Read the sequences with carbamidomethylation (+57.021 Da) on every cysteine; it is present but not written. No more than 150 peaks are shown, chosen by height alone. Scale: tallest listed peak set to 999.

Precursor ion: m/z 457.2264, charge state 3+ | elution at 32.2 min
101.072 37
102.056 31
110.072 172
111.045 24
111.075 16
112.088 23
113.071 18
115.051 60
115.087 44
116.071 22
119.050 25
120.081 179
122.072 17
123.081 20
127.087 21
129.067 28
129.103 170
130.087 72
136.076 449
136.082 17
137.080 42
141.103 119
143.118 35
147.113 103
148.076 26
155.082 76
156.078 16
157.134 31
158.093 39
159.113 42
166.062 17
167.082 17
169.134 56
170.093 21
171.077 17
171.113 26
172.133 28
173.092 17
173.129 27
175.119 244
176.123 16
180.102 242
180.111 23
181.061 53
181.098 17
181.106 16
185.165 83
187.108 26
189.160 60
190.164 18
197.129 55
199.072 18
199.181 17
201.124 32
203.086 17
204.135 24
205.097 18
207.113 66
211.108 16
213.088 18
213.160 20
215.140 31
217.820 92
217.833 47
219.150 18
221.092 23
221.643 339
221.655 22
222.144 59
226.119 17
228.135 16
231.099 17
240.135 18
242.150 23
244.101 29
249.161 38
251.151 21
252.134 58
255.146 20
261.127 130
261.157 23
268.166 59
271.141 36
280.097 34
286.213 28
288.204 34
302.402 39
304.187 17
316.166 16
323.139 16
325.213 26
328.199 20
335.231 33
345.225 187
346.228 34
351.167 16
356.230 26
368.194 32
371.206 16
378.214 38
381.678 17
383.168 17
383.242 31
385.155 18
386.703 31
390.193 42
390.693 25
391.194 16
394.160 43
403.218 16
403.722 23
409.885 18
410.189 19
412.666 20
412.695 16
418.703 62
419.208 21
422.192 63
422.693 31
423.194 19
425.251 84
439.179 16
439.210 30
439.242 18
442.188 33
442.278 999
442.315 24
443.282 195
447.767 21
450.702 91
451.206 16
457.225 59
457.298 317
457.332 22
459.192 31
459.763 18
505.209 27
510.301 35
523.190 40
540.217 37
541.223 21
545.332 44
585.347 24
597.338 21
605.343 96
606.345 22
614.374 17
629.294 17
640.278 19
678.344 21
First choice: LM[Oxidation]M[Oxidation]DK[GG]YPGIR 99%
Formula: C58H96N16O18S2 | Monoisotopic mass: 1368.6530 Da | Precursor error: +3.2 ppm | Explained intensity: 43% | Protein: DNA-directed RNA polymerase I subunit RPA1 (POLR1A, O95602) | Organism: Homo sapiens
Peak identities:
- 112.088: imm(R-NH3)
- 127.087: internal PG-CO
- 136.076: imm(Y)
- 137.080: imm(Y) 13C
- 143.118: internal GI-CO
- 155.082: internal PG
- 158.093: y1-NH3+
- 171.113: internal GI
- 175.119: y1+
- 176.123: y1+ 13C
- 197.129: b2-CH4SO+
- 221.643: y4++
- 222.144: y4++ 13C
- 261.127: b2+
- 268.166: internal PGI
- 288.204: y2+
- 328.199: y3-NH3+
- 345.225: y3+
- 346.228: y3+ 13C
- 383.168: b5++
- 425.251: y4-NH3+
- 442.278: y4+
- 443.282: y4+ 13C
- 457.225: parent+++
- 459.192: b4-CH4SO+
- 505.209: internal M[Oxidation]DK[GG]
- 523.190: b4+
- 605.343: y5+
- 606.345: y5+ 13C

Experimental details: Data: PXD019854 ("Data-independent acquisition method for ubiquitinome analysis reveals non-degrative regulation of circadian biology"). Derived from Homo sapiens. The sample: strain: U2OS; material: cells; treatment: MG132 (proteasome inhibitor); dose: 10 µM; time: 4 h; medium: DMEM with 10% fetal bovine serum; extract: diGly (K-ε-GG) antibody enrichment; fraction: pool P2. enzyme=trypsin. Instrument = Q Exactive; fragmentation = HCD.